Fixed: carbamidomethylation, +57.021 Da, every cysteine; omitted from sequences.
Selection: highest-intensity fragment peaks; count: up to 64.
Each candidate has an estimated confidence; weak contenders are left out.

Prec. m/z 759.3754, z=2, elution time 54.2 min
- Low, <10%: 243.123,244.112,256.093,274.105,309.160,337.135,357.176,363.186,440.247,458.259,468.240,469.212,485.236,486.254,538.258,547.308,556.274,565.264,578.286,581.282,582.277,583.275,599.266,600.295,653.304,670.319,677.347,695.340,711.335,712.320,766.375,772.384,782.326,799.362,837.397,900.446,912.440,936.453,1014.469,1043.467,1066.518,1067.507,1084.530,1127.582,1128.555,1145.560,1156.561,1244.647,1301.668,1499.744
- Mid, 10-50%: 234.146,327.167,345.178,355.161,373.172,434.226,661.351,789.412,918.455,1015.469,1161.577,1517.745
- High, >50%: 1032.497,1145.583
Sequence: ESGVINEQNLAESK (prob. 50%); else ESGVINEQNIAESK (prob. 50%)
Mass alone cannot separate the I and L versions.
Precursor neutral mass: 1516.736 Da
Peak identities for the first candidate: y2 (234.146) | b3-18 (256.093) | b3 (274.105) | y3-18 (345.178) | b4-18 (355.161) | int. INE (357.176) | y3 (363.186) | b4 (373.172) | y4 (434.226) | a5 (458.259) | b5-18 (468.240) | int. INEQ (485.236) | b5 (486.254) | y5 (547.308) | b6-17 (583.275) | b6 (600.295) | y6 (661.351) | b7-18 (711.335) | b7-17 (712.320) | y7-17 (772.384) | y7 (789.412) | y8-18 (900.446) | y8 (918.455) | y9-17 (1015.469) | y9 (1032.497) | b10-18 (1066.518) | b10-17 (1067.507) | b10 (1084.530) | y10-18 (1127.582) | y10-17 (1128.555) | y10 (1145.583) | y11 (1244.647) | y12 (1301.668) | prec (1517.745)

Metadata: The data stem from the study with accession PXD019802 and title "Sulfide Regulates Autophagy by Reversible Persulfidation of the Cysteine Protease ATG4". The analysed material came from Arabidopsis thaliana. The sample: genotype: wild type; material: leaf; treatment: abscisic acid; time: 3 h; medium: soil; extract: persulfidated proteins (tag-switch, streptavidin enrichment). Proteins were subjected to digestion with trypsin. Note that the instrument was TripleTOF 5600.